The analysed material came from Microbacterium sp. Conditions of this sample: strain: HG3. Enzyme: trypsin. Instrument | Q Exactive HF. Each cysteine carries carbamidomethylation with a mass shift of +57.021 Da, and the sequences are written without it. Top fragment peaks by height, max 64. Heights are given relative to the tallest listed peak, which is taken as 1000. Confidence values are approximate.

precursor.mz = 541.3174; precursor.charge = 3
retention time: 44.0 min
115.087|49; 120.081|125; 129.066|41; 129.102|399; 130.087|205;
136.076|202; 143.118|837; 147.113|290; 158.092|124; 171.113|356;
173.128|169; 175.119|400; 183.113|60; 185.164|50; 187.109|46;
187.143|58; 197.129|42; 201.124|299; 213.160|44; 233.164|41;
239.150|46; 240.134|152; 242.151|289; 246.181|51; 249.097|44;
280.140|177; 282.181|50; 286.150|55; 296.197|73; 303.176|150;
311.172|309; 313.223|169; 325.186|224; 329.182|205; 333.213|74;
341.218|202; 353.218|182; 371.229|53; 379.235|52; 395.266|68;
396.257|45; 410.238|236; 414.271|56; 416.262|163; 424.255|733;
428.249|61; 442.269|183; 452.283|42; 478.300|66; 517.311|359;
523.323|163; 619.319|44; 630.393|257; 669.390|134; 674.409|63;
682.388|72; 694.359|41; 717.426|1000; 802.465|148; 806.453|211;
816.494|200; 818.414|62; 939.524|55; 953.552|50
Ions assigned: 175.119 -> y1 | 303.176 -> y3 | 416.262 -> y4 | 517.311 -> y5 | 630.393 -> y6 | 717.426 -> y7 | 816.494 -> y8 | 953.552 -> y9 | 171.113 -> b2 | 669.390 -> b6 | 806.453 -> b7 | 158.092 -> y1-NH3 | 286.150 -> y3-NH3 | 410.238 -> b4-NH3 | 523.323 -> b5-NH3 | 143.118 -> a2 | 129.066 -> internal GA | 173.128 -> internal SI-CO | 183.113 -> internal SI-H2O | 187.109 -> internal VS | 201.124 -> internal SI | 242.151 -> internal LQ | 353.218 -> internal KLE-H2O | 371.229 -> internal KLE
Top candidate: GLQKLEHVSITLGAR
Confidence in the match: 99%
Chemical formula: C71H124N22O21 | Calculated mass: 1620.9311 Da | Precursor mass error: -0.5 ppm | Explained intensity: 53% | Bonds covered: 9 of 14 | Precursor neutral mass: 1620.930 Da